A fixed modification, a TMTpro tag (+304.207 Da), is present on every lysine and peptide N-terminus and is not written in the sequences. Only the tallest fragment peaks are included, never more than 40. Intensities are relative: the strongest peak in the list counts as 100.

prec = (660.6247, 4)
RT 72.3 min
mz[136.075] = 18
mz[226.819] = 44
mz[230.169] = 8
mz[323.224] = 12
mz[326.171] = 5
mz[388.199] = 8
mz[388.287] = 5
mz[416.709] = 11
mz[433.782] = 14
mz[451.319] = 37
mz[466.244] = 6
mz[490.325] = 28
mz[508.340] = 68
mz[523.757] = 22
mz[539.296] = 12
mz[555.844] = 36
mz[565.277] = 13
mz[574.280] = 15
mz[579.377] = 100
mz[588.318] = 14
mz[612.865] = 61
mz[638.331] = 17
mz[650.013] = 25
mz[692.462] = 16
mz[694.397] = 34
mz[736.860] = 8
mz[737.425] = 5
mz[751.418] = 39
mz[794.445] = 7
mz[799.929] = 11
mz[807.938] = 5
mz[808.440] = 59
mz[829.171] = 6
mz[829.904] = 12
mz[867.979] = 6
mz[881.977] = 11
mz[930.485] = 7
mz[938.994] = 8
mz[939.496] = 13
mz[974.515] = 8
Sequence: KELMNYNNFNAIAGK
Conf.: very strong
Not ruled out: none close
PTMs: only the fixed ones | Chemical formula: C100[13C]21H194N24[15N]6O32S | Calculated mass: 2638.4723 Da | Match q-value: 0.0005 | Protein: Uncharacterized protein (Bd2058, Q6MLF3) | Observed mass: 2638.470 Da | Residues the ladder does not order: K1-E2
Matched peaks: 136.08 [imm Y]; 433.78 [b2++]; 451.32 [y1]; 490.33 [b3++]; 508.34 [y2]; 555.84 [b4++]; 579.38 [y3]; 612.87 [b5++]; 692.46 [y4]; 694.40 [b6++]; 751.42 [b7++]; 799.93 [b8-NH3++]; 808.44 [b8++]; 881.98 [b9++]; 930.49 [b10-NH3++]; 938.99 [b10++]; 939.50 [b10++ isotope]; 974.52 [b11++]

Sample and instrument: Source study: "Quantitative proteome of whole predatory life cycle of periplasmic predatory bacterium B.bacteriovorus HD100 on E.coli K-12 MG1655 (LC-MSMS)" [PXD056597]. Source species: Bdellovibrio bacteriovorus HD100. Conditions of this sample: strain: HD100 and K-12 MG1655; material: cell pellet; genotype: wild type; medium: Ca/HEPES buffer. Proteins were cut into peptides with trypsin. Source instrument: Orbitrap Fusion Lumos.